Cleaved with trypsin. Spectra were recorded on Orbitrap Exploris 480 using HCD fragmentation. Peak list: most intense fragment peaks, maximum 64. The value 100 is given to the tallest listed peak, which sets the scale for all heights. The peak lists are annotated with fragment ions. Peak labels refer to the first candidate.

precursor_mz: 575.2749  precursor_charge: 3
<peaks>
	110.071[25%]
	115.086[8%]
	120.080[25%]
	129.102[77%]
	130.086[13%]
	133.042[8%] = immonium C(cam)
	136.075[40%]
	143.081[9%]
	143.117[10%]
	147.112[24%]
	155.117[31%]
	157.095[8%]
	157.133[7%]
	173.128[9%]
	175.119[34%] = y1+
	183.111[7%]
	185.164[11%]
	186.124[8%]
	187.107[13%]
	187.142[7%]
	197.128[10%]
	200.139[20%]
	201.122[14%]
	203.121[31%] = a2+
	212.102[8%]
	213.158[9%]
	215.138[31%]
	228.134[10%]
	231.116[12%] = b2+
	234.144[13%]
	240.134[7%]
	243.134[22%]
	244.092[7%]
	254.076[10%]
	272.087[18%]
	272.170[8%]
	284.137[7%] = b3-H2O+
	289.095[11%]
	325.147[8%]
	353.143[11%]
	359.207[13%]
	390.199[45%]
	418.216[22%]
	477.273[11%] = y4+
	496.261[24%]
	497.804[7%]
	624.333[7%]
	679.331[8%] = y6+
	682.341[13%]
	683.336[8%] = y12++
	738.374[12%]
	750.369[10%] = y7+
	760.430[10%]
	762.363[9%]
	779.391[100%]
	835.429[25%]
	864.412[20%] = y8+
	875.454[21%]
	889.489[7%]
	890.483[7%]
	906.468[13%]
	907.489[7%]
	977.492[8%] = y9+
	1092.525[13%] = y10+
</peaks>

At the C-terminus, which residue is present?
R = arginine.

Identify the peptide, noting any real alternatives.
VMAGC(cam)LDINASDKSSR
Posterior probability: 99%

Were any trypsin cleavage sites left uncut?
Uncut after K13; total 1.

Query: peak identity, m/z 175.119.
m/z 175.119 is due to y1+, that is, the last residue (R), charge 1+.